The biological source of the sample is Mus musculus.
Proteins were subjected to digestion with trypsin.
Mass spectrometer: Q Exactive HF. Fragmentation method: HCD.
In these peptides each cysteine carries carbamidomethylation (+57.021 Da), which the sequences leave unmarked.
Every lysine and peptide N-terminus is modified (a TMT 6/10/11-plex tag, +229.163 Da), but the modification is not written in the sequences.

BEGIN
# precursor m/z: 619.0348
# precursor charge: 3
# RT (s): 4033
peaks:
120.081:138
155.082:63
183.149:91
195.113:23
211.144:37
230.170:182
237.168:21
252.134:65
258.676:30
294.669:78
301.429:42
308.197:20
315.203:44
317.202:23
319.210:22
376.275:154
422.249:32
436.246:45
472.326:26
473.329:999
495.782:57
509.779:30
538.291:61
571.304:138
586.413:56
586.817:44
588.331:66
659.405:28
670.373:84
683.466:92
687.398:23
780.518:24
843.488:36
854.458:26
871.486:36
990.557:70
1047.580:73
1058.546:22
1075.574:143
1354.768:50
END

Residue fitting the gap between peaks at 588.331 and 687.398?
They sit 99.067 apart, and that matches valine (V) (residue mass 99.068).

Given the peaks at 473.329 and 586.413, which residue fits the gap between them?
The residue mass of leucine or isoleucine (L/I) is 113.084, which matches the gap of 113.084.

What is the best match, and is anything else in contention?
* SRDVPSFGPPIPK, 99%

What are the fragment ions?
y1 (376.275), y2 (473.329), y2^2 (237.168), y3 (586.413), y4 (683.466), y5 (780.518), b1 (317.202), b3 (588.331), b3^2 (294.669), b4 (687.398), b6 (871.486), b6^2 (436.246), b7^2 (509.779), b8 (1075.574), b8^2 (538.291), b9^2 (586.817), b3-NH3 (571.304), b4-NH3 (670.373), b6-NH3 (854.458), b8-NH3 (1058.546), a4 (659.405), a6 (843.488), a8 (1047.580), internal GP (155.082), internal PI-CO (183.149), internal PP (195.113), internal PI (211.144), internal GPP (252.134), internal PPI (308.197), immonium F (120.081), whole tag (230.170)

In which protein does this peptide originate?
Signal-induced proliferation-associated 1-like protein 1 (Sipa1l1, Q8C0T5), residues 758 to 770.

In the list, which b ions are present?
b1, b3, b4, b6, b7, b8 and b9.

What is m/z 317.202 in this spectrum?
m/z 317.202 represents b1, namely the first residue (S), charge 1+.